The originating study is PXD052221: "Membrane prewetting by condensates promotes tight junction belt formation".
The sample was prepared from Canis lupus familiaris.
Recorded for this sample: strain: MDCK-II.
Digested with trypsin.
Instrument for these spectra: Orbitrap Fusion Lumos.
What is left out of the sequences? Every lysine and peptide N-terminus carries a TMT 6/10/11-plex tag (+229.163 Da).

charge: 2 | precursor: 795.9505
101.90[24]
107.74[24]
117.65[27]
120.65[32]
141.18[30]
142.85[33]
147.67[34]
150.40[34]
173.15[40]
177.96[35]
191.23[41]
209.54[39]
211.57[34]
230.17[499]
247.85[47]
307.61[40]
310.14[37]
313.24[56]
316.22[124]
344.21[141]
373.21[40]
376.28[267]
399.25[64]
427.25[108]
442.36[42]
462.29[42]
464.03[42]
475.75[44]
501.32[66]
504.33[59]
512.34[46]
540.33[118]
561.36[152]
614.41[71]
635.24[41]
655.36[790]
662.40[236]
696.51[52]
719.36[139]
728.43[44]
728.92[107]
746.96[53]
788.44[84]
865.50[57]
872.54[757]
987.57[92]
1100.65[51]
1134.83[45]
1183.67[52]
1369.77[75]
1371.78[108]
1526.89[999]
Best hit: NM[Oxidation]LDPITGQK
Conf.: secure, 99%
Elemental formula: C63[13C]8H121N15[15N]2O21S
Calculated monoisotopic mass: 1589.8853 Da
Mass error: +0.7 ppm
Share of listed intensity explained: 57%
Cleavages seen: 8 of 9
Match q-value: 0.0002
Source protein: Envoplakin (EVPL, A0A8P0SAJ2)
Position in protein: 1887-1896
Measured neutral mass: 1589.886 Da
Residues the ladder does not order: P5-I6
Identified fragments:
101.90[24] = ?
107.74[24] = ?
117.65[27] = ?
120.65[32] = ?
141.18[30] = ?
142.85[33] = ?
147.67[34] = ?
150.40[34] = ?
173.15[40] = ?
177.96[35] = ?
191.23[41] = ?
209.54[39] = ?
211.57[34] = ?
230.17[499] = intact tag
247.85[47] = ?
307.61[40] = ?
310.14[37] = ?
313.24[56] = ?
316.22[124] = a1
344.21[141] = b1
373.21[40] = ?
376.28[267] = y1
399.25[64] = ?
427.25[108] = b2-CH4SO
442.36[42] = ?
462.29[42] = ?
464.03[42] = ?
475.75[44] = ?
501.32[66] = ?
504.33[59] = y2
512.34[46] = ?
540.33[118] = b3-CH4SO
561.36[152] = y3
614.41[71] = ?
635.24[41] = ?
655.36[790] = b4-CH4SO
662.40[236] = y4
696.51[52] = ?
719.36[139] = b4
728.43[44] = ?
728.92[107] = ?
746.96[53] = ?
788.44[84] = ?
865.50[57] = b6-CH4SO
872.54[757] = y6
987.57[92] = y7
1100.65[51] = y8
1134.83[45] = ?
1183.67[52] = ?
1369.77[75] = ?
1371.78[108] = ?
1526.89[999] = ?